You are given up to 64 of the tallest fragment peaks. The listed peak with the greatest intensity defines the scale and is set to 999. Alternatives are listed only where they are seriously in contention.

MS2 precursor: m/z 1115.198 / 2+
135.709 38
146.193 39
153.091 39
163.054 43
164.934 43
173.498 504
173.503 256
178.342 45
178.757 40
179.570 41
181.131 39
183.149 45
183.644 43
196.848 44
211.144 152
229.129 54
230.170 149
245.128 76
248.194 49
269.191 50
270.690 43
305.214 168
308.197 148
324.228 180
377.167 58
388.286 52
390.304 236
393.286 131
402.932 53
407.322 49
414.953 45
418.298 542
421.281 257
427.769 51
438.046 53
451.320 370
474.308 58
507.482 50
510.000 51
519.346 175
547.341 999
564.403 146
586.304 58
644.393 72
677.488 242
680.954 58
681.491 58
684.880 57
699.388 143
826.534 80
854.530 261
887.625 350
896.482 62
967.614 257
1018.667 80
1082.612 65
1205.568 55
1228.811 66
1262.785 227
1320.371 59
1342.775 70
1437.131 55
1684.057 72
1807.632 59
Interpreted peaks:
183.149 → internal PL-CO
211.144 → internal PL
245.128 → internal PF
305.214 → intact tag
308.197 → internal PPL
324.228 → internal PLI
390.304 → a1
418.298 → b1
421.281 → internal PPLI
451.320 → y1
519.346 → a2
547.341 → b2
564.403 → y2
586.304 → internal PFMPL
644.393 → b3
677.488 → y3
699.388 → internal PLIPFM
826.534 → a5
854.530 → b5
887.625 → y5
967.614 → b6
1018.667 → y6
1262.785 → y8
1342.775 → b9
Ranking:
  [TMTpro]-LEPPLIPFMPLLIK[TMTpro] (confident)
PTMs: a TMTpro tag on the N-terminus and a TMTpro tag on K14
Intensity explained: 65%
From protein: Rap guanine nucleotide exchange factor 4 (Rapgef4, Q9Z1C7)
Observed mass: 2228.381 Da
Residues the ladder does not order: P4-L5, P7-F8, P10-L11

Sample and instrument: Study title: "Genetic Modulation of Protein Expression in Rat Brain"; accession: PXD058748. Sample source (organism): Rattus norvegicus. Experimental condition: material: whole brain. The peptides result from digestion with trypsin. Run on Orbitrap Fusion, fragmented with HCD.